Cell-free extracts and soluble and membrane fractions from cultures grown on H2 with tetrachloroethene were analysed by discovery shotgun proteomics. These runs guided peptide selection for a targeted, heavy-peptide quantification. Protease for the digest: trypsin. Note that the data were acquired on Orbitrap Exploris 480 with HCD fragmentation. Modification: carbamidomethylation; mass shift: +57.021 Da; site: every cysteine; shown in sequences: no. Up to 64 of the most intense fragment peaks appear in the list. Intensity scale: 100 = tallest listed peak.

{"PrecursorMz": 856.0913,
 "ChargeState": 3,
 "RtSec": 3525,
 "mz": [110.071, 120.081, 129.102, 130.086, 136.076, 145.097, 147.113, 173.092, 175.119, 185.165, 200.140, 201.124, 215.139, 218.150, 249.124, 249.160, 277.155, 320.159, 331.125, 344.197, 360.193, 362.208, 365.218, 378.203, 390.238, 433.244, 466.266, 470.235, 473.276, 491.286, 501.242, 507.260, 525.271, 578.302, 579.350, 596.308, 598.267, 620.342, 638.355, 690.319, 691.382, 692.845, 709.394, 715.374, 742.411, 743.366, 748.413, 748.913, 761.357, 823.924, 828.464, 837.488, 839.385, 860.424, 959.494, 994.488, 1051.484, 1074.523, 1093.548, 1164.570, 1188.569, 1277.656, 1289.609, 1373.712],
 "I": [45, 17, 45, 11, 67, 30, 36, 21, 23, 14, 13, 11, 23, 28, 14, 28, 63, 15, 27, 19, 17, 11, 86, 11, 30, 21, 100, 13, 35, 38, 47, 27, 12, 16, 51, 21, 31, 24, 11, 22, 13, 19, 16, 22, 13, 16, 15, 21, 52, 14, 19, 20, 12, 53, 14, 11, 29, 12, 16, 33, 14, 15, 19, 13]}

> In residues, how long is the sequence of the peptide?
Peptide length = 24 residues.

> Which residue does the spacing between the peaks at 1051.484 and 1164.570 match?
The separation is 113.086, consistent with leucine or isoleucine (L/I) at residue mass 113.084.

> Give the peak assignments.
Imm-H at 110.071; y1-H2O at 129.102; y1-NH3 at 130.086; Imm-Y at 136.076; a2 at 145.097; y1 at 147.113; b2 at 173.092; int TND at 331.125; int YLL at 390.238; y4 at 470.235; y6 at 690.319; y13-H2O^2 at 692.845; y7 at 761.357; y8 at 860.424; y9 at 959.494; b10 at 1051.484; y10 at 1074.523; b11 at 1164.570; y11 at 1188.569; b12 at 1277.656; y12 at 1289.609

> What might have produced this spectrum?
- TAYGTSGHYLLITNDVVAGYHADK, 98%

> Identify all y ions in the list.
y1, y4, y6, y7, y8, y9, y10, y11 and y12.